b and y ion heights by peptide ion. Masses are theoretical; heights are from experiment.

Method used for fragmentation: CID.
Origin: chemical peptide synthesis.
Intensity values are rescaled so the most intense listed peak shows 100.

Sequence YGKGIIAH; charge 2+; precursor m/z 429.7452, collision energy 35
156.077 96 y1
221.092 6 b2
227.114 31 y2
319.703 70 y6(2+)
340.198 26 y3
348.214 39 y7(2+)
349.187 18 b3
352.211 5 b7(2+)
406.208 11 b4
453.282 10 y4
510.303 96 y5
519.293 25 b5
632.377 25 b6
638.398 13 y6
695.420 19 y7
703.414 100 b7

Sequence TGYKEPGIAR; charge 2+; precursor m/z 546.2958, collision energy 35
175.119 2 y1
246.156 2 y2
322.140 7 b3
385.730 11 y7(2+)
416.262 2 y4
450.235 7 b4
467.261 17 y8(2+)
495.772 11 y9(2+)
513.314 100 y5
579.277 29 b5
642.357 51 y6
770.452 20 y7
846.436 2 b8
917.473 3 b9
933.515 2 y8

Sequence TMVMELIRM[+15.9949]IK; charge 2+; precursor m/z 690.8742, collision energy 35
233.095 38 b2
332.164 38 b3
487.762 25 b8(2+)
525.296 25 y8(2+)
561.279 25 b9(2+)
563.333 50 y4
574.830 100 y9(2+)
592.247 12 b5
640.350 25 y10(2+)
676.417 38 y5
705.331 12 b6
789.502 38 y6
918.544 38 y7
974.516 38 b8
1049.585 50 y8
1121.552 25 b9
1148.653 25 y9
1234.636 38 b10